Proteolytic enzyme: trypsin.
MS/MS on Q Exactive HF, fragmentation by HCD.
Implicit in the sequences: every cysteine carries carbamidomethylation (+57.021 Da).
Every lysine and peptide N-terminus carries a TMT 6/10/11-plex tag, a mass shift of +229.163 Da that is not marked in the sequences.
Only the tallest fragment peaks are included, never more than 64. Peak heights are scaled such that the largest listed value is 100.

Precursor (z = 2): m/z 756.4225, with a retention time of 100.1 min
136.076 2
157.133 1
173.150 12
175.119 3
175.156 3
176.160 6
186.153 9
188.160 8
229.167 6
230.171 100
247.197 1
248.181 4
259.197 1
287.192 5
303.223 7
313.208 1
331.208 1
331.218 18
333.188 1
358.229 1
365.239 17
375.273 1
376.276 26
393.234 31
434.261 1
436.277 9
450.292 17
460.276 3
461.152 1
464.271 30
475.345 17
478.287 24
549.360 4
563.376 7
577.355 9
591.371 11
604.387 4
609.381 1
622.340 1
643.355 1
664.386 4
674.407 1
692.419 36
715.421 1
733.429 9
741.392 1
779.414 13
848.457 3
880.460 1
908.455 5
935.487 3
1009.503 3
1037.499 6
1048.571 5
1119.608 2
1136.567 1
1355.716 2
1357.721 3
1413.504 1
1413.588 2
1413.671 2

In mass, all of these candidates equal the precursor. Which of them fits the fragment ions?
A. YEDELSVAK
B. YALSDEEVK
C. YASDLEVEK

The answer is B. Number of matched b and y ions: 4 for A, 16 for B and 10 for C.

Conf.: near certain, 99%
Assigned peaks: 136.076: imm. Y, 230.171: intact tag, 365.239: a1, 376.276: y1, 393.234: b1, 436.277: a2, 461.152: internal SDEE, 464.271: b2, 475.345: y2, 549.360: a3, 577.355: b3, 604.387: y3, 664.386: b4, 715.421: y4-18, 733.429: y4, 779.414: b5, 848.457: y5, 880.460: a6, 908.455: b6, 935.487: y6, 1009.503: a7, 1037.499: b7, 1048.571: y7, 1119.608: y8, 1136.567: b8